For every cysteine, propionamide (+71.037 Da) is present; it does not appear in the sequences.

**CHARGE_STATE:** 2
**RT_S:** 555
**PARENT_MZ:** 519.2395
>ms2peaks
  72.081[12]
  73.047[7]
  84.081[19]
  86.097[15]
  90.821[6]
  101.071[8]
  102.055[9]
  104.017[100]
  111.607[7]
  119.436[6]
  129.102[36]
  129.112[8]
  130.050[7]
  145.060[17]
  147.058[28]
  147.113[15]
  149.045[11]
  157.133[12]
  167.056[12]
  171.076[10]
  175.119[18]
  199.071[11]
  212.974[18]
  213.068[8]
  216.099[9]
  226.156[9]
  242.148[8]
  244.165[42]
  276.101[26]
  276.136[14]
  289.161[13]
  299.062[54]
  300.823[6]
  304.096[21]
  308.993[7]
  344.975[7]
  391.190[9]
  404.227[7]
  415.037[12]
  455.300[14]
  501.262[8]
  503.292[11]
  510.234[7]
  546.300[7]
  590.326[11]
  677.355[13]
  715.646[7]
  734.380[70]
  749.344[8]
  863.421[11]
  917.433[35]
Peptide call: CEGSSVQTR
Estimated probability: 99%
Runners-up: n/a
Modifications: only the fixed ones | Monoisotopic mass: 1036.4608 Da | Mass error: +3.6 ppm | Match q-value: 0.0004 | Observed mass: 1036.464 Da
Annotated peaks: 72.081 is Imm-V | 101.071 is Imm-Q | 102.055 is Imm-E | 129.112 is Imm-R | 147.058 is a1 | 175.119 is y1 | 276.101 is a2 | 304.096 is b2 | 404.227 is y3 | 503.292 is y4 | 510.234 is parent-H2O 2+ | 590.326 is y5 | 677.355 is y6 | 734.380 is y7 | 863.421 is y8

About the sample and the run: The sample was obtained from Bos taurus. Digestion of the proteins employed trypsin. Run on Q Exactive HF.